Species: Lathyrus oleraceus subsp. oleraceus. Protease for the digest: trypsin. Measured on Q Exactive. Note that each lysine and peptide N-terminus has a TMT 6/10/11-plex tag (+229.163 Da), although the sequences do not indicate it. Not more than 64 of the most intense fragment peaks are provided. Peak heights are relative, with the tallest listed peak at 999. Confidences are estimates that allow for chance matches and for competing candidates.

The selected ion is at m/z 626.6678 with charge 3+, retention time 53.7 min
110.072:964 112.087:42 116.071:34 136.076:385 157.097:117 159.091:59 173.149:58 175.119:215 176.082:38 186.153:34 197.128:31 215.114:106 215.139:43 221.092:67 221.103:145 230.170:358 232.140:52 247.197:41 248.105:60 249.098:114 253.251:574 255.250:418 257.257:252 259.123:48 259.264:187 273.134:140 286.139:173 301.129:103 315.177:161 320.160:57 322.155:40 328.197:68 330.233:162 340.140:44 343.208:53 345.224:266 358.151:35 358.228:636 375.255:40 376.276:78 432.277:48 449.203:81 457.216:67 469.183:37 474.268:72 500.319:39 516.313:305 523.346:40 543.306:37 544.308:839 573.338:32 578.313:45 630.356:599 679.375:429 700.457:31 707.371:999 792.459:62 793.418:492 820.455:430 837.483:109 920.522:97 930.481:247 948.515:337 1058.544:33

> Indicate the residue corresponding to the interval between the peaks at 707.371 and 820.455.
Observed 113.084, residue mass 113.084, matched to leucine or isoleucine (L/I).

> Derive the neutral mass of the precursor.
1876.982 Da, obtained as 3 × (m/z − 1.00728).

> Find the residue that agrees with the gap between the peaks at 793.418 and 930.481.
A residue mass of 137.059, that of histidine (H), matches the observed gap of 137.063.

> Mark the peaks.
| m/z | ion |
|---|---|
| 175.12 | y1 +R |
| 232.14 | y2 +G |
| 345.22 | y3 +I |
| 474.27 | y4 +E |
| 573.34 | y5 +V |
| 630.36 | y6 +G |
| 793.42 | y7 +Y |
| 930.48 | y8 +H |
| 1058.54 | y9 +Q |
| 358.23 | b1 +Q |
| 544.31 | b2 +W |
| 707.37 | b3 +Y |
| 820.46 | b4 +L |
| 948.52 | b5 +Q |
| 215.11 | y2-17 |
| 328.20 | y3-17 |
| 330.23 | a1 |
| 516.31 | a2 |
| 679.38 | a3 |
| 792.46 | a4 |
| 920.52 | a5 |
| 157.10 | int(GV) |
| 221.09 | int(YG) |
| 273.13 | int(HY-28) |
| 286.14 | int(GVE) |
| 301.13 | int(HY) |
| 320.16 | int(YGV) |
| 358.15 | int(HYG) |
| 449.20 | int(YGVE) |
| 457.22 | int(HYGV) |
| 110.07 | Imm-H |
| 112.09 | Imm-R-17 |
| 136.08 | Imm-Y |
| 159.09 | Imm-W |
| 230.17 | intact tag |

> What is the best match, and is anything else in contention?
QWYLQHYGVEIGR (very high)